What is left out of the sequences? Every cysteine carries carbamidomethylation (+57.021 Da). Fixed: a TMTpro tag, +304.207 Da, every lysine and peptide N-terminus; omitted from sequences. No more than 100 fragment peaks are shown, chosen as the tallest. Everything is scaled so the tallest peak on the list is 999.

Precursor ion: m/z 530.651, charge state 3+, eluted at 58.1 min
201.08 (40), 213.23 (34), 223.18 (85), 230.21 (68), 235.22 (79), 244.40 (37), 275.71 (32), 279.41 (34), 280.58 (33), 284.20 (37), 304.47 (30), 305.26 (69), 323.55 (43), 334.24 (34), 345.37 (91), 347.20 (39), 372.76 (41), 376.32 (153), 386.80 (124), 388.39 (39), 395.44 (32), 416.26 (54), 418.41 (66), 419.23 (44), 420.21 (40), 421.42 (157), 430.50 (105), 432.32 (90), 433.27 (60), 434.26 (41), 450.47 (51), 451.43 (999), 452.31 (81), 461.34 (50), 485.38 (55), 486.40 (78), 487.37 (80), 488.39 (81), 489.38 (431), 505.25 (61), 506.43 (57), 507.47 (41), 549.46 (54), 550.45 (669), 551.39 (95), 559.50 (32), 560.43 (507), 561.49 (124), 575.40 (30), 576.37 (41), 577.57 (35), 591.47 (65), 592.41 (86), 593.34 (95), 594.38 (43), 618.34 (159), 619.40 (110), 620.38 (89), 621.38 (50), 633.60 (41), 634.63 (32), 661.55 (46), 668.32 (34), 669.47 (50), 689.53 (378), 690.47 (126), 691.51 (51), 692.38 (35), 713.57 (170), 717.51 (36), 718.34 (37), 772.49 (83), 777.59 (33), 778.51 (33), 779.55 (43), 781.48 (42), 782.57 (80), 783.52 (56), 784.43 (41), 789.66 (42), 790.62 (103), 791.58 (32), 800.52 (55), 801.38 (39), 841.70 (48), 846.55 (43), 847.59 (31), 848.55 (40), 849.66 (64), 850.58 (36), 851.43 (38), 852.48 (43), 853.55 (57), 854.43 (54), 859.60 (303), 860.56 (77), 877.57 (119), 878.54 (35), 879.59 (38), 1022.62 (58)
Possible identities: {"ALAETSYVK": "firm"}
Theoretical neutral mass: 1588.9322 Da
Explained intensity: 53%
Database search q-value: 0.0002
Residues whose order the peaks leave open: none
Assigned peaks: 345.37 b4²⁺, 376.32 b1, 386.80 b5-H2O²⁺, 430.50 b6-H2O²⁺, 451.43 y1, 452.31 y1+i, 489.38 b2, 550.45 y2, 560.43 b3, 561.49 b3+i, 689.53 b4, 690.47 b4+i, 713.57 y3, 772.49 b5-H2O, 790.62 b5, 791.58 b5+i, 800.52 y4, 859.60 b6-H2O, 860.56 b6-H2O+i, 877.57 b6, 878.54 b6+i

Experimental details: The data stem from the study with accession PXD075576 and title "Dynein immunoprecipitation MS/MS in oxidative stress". The sample analysed here came from Homo sapiens. The digesting enzyme was trypsin. MS2 spectra: HCD, acquired on Orbitrap Eclipse. MS2 resolution: low (0.5 m/z tolerance).